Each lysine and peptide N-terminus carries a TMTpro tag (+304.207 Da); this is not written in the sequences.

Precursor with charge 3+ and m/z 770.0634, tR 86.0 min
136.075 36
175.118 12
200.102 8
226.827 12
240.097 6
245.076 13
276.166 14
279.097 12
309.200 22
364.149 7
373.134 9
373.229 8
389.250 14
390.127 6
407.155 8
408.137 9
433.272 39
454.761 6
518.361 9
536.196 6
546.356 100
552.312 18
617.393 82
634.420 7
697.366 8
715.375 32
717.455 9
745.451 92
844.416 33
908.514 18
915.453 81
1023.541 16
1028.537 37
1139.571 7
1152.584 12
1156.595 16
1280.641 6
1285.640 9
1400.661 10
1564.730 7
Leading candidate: GALAQYDEQLAEYYLTR (high)
Mods: only the fixed ones
Molecular formula: C98[13C]7H159N23[15N]2O33
Calculated mass: 2307.1708 Da
Matched intensity: 92%
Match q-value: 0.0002
Stretches of unproven order: G1-A2
Labelled peaks: 136.075 immonium Y | 175.118 y1 | 200.102 int AQ | 245.076 int DE | 276.166 y2 | 279.097 int YD | 364.149 int AEY | 373.134 int DEQ | 389.250 y3 | 390.127 int YDE-H2O | 407.155 int QYD | 408.137 int YDE | 433.272 b2 | 518.361 a3 | 536.196 int QYDE | 546.356 b3 | 552.312 y4 | 617.393 b4 | 697.366 y5-H2O | 715.375 y5 | 717.455 a5 | 745.451 b5 | 844.416 y6 | 908.514 b6 | 915.453 y7 | 1023.541 b7 | 1028.537 y8 | 1139.571 y9-NH3 | 1152.584 b8 | 1156.595 y9 | 1280.641 b9 | 1285.640 y10 | 1400.661 y11

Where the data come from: The enzyme used for digestion was trypsin. MS/MS acquired on Orbitrap Fusion Lumos.